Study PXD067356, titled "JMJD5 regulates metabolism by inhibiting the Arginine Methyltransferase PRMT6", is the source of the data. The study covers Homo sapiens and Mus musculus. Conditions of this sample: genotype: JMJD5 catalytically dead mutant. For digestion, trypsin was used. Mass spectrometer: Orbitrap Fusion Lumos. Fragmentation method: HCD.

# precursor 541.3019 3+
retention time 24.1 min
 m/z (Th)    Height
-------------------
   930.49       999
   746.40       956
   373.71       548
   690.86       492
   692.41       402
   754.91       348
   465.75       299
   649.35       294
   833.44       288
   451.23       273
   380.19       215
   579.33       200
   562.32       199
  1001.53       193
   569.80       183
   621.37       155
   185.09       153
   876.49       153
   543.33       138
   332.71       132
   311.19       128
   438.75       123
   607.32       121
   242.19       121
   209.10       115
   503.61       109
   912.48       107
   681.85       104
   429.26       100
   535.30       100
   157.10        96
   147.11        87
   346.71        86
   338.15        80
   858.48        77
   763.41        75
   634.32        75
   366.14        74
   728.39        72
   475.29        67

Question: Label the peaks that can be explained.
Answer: 147.11 = y1 +K, 475.29 = y5, 562.32 = y6 +S, 649.35 = y7 +S, 746.40 = y8 +P, 373.71 = y8++, 833.44 = y9 +S, 930.49 = y10 +P, 465.75 = y10++, 1001.53 = y11 +A, 569.80 = y12++ +H, 634.32 = y13++ +E, 690.86 = y14++ +I, 754.91 = y15++ +K, 503.61 = y15+++, 242.19 = b2 +IK, 621.37 = b5 +IEH, 311.19 = b5++, 692.41 = b6 +A, 346.71 = b6++, 876.49 = b8 +PS, 438.75 = b8++, 681.85 = b14++, 728.39 = y8-H2O, 912.48 = y10-H2O, 858.48 = b8-H2O, 535.30 = parent-H2O+++, 157.10 = int PS-CO, 185.09 = int PS, 209.10 = int HA, 338.15 = int EHA, 380.19 = int IEH, 451.23 = int IEHA

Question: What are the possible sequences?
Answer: IKIEHAPSPSSGGTLK [99%]